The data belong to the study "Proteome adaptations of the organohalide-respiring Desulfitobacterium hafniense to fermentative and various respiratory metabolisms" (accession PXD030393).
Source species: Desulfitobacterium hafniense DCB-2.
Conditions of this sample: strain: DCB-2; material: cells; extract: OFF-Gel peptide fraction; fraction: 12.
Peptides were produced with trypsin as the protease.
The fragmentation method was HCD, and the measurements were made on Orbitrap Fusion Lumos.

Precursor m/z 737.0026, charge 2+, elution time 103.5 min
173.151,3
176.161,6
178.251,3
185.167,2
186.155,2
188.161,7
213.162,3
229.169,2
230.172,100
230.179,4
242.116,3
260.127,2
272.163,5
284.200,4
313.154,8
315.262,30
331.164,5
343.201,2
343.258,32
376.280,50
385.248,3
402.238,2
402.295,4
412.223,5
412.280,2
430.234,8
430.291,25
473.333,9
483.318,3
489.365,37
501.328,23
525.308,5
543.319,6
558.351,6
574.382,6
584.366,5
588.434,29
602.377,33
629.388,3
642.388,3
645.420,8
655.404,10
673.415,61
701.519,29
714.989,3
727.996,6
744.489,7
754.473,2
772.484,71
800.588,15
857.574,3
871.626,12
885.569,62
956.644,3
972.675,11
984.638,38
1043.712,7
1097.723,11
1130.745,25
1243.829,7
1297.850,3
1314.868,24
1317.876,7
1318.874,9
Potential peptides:
  (tmt)-ISATAVLVIK(tmt) (99%)
Precursor error: +11.1 ppm
Matched intensity: 86%
Bond coverage: 9 of 9
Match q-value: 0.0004
Source protein: Sporulation protein YtfJ (Dhaf_0908, B8FY84)
Protein's organism: Desulfitobacterium hafniense
Precursor neutral mass: 1471.991 Da
Order taken from the database: none
Assigned peaks:
173.151,3 [n/a]
176.161,6 [n/a]
178.251,3 [n/a]
185.167,2 [internal VL-CO]
186.155,2 [n/a]
188.161,7 [n/a]
213.162,3 [internal VL]
229.169,2 [n/a]
230.172,100 [intact tag]
230.179,4 [n/a]
242.116,3 [internal SAT-H2O]
260.127,2 [internal SAT]
272.163,5 [internal TAV]
284.200,4 [internal AVL]
313.154,8 [n/a]
315.262,30 [a1+]
331.164,5 [internal SATA]
343.201,2 [internal ATAV]
343.258,32 [b1+]
376.280,50 [y1+]
385.248,3 [internal TAVL]
402.238,2 [n/a]
402.295,4 [a2+]
412.223,5 [n/a]
412.280,2 [b2-H2O+]
430.234,8 [n/a]
430.291,25 [b2+]
473.333,9 [a3+]
483.318,3 [b3-H2O+]
489.365,37 [y2+]
501.328,23 [b3+]
525.308,5 [n/a]
543.319,6 [n/a]
558.351,6 [n/a]
574.382,6 [a4+]
584.366,5 [b4-H2O+]
588.434,29 [y3+]
602.377,33 [b4+]
629.388,3 [n/a]
642.388,3 [n/a]
645.420,8 [a5+]
655.404,10 [b5-H2O+]
673.415,61 [b5+]
701.519,29 [y4+]
714.989,3 [n/a]
727.996,6 [parent-H2O++]
744.489,7 [a6+]
754.473,2 [b6-H2O+]
772.484,71 [b6+]
800.588,15 [y5+]
857.574,3 [a7+]
871.626,12 [y6+]
885.569,62 [b7+]
956.644,3 [a8+]
972.675,11 [y7+]
984.638,38 [b8+]
1043.712,7 [y8+]
1097.723,11 [b9+]
1130.745,25 [y9+]
1243.829,7 [n/a]
1297.850,3 [n/a]
1314.868,24 [n/a]
1317.876,7 [n/a]
1318.874,9 [n/a]